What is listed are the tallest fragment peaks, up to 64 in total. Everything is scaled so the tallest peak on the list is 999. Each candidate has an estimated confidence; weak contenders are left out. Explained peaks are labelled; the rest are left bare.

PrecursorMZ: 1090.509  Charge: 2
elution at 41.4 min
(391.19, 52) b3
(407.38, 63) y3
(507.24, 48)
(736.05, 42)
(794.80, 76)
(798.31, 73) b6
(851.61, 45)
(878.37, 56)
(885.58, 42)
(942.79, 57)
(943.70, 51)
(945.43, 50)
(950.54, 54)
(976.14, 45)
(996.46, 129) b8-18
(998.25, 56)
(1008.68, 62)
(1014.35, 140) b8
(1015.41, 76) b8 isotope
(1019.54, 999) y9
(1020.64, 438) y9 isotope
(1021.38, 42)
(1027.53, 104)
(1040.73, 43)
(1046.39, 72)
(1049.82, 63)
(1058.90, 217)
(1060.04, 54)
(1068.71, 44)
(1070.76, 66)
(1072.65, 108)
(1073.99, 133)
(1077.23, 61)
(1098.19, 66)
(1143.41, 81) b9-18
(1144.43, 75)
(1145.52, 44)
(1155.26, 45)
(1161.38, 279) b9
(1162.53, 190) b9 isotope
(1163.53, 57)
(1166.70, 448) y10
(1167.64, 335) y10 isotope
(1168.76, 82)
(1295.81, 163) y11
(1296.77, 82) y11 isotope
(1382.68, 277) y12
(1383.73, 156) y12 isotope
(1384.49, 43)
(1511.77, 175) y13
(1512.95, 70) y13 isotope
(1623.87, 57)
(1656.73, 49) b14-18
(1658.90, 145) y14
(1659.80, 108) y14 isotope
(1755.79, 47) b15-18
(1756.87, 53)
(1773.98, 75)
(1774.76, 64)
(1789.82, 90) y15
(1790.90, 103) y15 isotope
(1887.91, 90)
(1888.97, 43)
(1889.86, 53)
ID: YQVMM(ox)ESEFPSELSVLFK - leaning or YQVM(ox)MESEFPSELSVLFK - doubtful
The site of the modification is ambiguous.

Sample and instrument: Origin (species): Mycobacterium tuberculosis variant bovis BCG. The digestion used trypsin. Mass spectrometer: LTQ Orbitrap Velos Pro. Fragment masses are of low resolution, good to about 0.5 m/z.